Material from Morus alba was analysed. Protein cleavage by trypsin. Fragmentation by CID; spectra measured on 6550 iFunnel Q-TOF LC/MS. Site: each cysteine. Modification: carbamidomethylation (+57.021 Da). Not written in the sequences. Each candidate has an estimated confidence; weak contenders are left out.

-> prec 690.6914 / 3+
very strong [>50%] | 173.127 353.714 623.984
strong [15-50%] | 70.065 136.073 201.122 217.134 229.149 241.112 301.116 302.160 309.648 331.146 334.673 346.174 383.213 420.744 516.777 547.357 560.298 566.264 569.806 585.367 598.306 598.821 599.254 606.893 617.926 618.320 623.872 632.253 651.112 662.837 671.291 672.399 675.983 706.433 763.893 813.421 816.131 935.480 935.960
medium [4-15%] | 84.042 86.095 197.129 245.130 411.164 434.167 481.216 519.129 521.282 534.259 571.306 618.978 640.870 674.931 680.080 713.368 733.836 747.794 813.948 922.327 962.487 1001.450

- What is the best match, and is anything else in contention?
  1. SLPFTVTEGPDGYPLIHAR - near certain, 99%

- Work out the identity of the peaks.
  [(70.065, "imm P"), (86.095, "imm L/I"), (136.073, "imm Y"), (173.127, "a2"), (201.122, "b2"), (346.174, "internal PFT"), (383.213, "y3"), (521.282, "y9 2+"), (569.806, "y10 2+"), (598.306, "y11 2+"), (662.837, "y12 2+"), (706.433, "y6"), (713.368, "y13 2+"), (813.421, "y15 2+"), (935.480, "y17 2+")]